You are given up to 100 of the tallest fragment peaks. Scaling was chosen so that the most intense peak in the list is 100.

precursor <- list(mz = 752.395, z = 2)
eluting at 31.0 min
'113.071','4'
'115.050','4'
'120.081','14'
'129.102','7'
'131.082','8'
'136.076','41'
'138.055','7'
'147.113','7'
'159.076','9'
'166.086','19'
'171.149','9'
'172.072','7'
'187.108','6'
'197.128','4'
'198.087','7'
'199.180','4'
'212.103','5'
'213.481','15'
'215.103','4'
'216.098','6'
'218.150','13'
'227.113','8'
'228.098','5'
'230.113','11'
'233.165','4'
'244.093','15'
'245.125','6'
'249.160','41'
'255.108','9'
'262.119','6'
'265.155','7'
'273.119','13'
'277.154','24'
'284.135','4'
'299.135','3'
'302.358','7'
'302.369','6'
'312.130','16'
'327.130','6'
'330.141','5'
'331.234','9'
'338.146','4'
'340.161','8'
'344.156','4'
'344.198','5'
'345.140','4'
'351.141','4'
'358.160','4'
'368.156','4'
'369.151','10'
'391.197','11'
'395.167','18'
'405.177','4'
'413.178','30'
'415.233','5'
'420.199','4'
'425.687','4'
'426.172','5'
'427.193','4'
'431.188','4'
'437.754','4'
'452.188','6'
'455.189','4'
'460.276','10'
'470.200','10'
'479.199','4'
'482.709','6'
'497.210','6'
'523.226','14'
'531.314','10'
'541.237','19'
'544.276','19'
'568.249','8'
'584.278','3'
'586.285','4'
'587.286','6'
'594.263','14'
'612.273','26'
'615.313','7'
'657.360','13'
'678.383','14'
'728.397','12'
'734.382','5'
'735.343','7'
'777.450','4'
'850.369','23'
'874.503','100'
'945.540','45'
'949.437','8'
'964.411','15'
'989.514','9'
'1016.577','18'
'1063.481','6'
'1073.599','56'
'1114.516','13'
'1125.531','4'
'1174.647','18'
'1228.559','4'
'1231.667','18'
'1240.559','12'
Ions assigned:
m/z 147.11: y1
m/z 218.15: y2
m/z 331.23: y3
m/z 460.28: y4
m/z 531.31: y5
m/z 678.38: y6
m/z 777.45: y7
m/z 874.50: y8
m/z 437.75: y8²⁺
m/z 945.54: y9
m/z 1016.58: y10
m/z 1073.60: y11
m/z 1174.65: y12
m/z 1231.67: y13
m/z 115.05: b2
m/z 172.07: b3
m/z 273.12: b4
m/z 330.14: b5
m/z 431.19: b6
m/z 129.10: y1-H2O
m/z 255.11: b4-H2O
m/z 312.13: b5-H2O
m/z 413.18: b6-H2O
m/z 470.20: b7-H2O
m/z 541.24: b8-H2O
m/z 612.27: b9-H2O
m/z 245.13: a4
m/z 131.08: internal GT-CO
m/z 159.08: internal GT
m/z 197.13: internal PV
m/z 198.09: internal GGT-H2O
m/z 212.10: internal TGA-H2O
m/z 216.10: internal GGT
m/z 230.11: internal TGA
m/z 344.20: internal PVF
m/z 415.23: internal APVF
m/z 544.28: internal PVFAE
m/z 657.36: internal PVFAEI
m/z 120.08: imm. F
Call: GGGTGTGAAPVFAEIAK
Match confidence: 0.99
Modifications: none
Formula: C66H106N18O22
Explained intensity: 52%
Cleavages seen: 15 of 16
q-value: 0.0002
Protein match: Cell division protein FtsZ (ftsZ, A0A2S6EV62)
Observed mass: 1502.775 Da
Cleavage: one end was not made by the enzyme
Order taken from the database: none

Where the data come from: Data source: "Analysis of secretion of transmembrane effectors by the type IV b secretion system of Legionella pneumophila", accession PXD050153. Derived from Legionella pneumophila. The peptides come from proteins digested with trypsin. Peptides were fragmented with HCD and the spectra were recorded on Q Exactive.